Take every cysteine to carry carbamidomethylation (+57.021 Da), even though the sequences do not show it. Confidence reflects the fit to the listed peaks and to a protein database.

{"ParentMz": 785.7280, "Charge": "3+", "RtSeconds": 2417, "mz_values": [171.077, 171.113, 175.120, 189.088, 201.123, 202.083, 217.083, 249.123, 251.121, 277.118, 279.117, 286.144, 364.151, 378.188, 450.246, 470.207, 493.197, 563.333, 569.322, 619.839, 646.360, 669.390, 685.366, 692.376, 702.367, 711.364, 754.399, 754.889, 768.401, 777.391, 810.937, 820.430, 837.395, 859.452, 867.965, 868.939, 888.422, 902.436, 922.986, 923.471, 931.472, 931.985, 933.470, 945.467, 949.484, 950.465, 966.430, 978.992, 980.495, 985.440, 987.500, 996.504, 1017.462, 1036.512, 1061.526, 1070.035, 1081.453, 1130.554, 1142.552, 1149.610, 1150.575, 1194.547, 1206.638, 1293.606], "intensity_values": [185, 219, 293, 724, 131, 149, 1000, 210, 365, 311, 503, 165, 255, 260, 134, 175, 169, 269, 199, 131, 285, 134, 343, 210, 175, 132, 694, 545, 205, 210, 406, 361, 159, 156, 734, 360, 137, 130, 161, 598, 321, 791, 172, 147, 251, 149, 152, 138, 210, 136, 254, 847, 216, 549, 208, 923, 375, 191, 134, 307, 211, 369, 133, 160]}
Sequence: SEFEQNLSEK[Methyl]LSEQELQFR
Confidence: 80%
Runners-up: SEFEQNLSE[Methyl]KLSEQELQFR (confidence 5%)
Protein match: MICOS complex subunit MIC60 (IMMT, Q16891)
Residues: 507-525
Protein's organism: Homo sapiens
Measured neutral mass: 2354.162 Da
Matched peaks under the best match:
m/z 175.120: y1
m/z 450.246: y3
m/z 563.333: y4
m/z 692.376: y5
m/z 820.430: y6
m/z 949.484: y7
m/z 1036.512: y8
m/z 1149.610: y9
m/z 646.360: y10++
m/z 754.399: y12++
m/z 810.937: y13++
m/z 867.965: y14++
m/z 931.985: y15++
m/z 996.504: y16++
m/z 1070.035: y17++
m/z 217.083: b2
m/z 364.151: b3
m/z 493.197: b4
m/z 931.472: y7-H2O
m/z 702.367: y11-NH3++
m/z 859.452: y14-NH3++
m/z 922.986: y15-H2O++
m/z 923.471: y15-NH3++
m/z 987.500: y16-H2O++
m/z 1061.526: y17-NH3++
m/z 189.088: a2
m/z 201.123: LS internal
m/z 249.123: EF-CO internal
m/z 277.118: EF internal

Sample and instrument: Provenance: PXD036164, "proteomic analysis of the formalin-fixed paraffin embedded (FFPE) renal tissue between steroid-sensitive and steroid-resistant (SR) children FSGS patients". Source species: Homo sapiens. Experimental condition: material: kidney biopsy, formalin-fixed paraffin-embedded; clinical group: focal segmental glomerulosclerosis (children). The protein sample was treated with trypsin for digestion. How were the spectra acquired? On Q Exactive HF, using HCD.